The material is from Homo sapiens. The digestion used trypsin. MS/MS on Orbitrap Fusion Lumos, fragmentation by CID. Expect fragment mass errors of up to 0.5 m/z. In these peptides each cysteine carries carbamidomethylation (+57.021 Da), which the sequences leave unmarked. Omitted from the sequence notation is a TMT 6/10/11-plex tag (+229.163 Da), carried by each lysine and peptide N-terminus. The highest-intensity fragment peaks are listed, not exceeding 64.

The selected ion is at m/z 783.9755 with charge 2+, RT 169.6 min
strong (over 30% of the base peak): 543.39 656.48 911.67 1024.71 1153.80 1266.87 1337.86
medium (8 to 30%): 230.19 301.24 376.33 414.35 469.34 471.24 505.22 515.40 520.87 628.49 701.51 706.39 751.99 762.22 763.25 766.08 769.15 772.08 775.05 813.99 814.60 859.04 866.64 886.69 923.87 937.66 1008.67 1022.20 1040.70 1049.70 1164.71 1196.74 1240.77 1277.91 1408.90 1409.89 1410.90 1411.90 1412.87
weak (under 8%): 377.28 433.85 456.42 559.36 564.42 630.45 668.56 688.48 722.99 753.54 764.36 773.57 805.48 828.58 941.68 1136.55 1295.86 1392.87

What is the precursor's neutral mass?
1565.936 Da, which is the difference m/z − 1.00728 multiplied by 2.

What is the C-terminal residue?
Residue: arginine (R).

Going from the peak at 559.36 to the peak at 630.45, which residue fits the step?
Subtraction gives 71.09, which matches the residue mass of alanine (A) (71.04).

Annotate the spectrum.
559.36 = y5, 630.45 = y6 +A, 701.51 = y7 +A, 814.60 = y8 +L, 911.67 = y9 +P, 456.42 = y9 2+, 1024.71 = y10 +L, 1153.80 = y11 +E, 1266.87 = y12 +L, 301.24 = b1 +A, 414.35 = b2 +L, 543.39 = b3 +E, 656.48 = b4 +L, 753.54 = b5 +P, 866.64 = b6 +L, 937.66 = b7 +A, 1008.67 = b8 +A, 1295.86 = b11 +SSI, 1392.87 = b12 +P, 1136.55 = y11-NH3, 1164.71 = b10-H2O, 1277.91 = b11-H2O, 515.40 = a3, 628.49 = a4, 775.05 = parent-H2O 2+

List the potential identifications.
{"ALELPLAASSIPR": "99%"}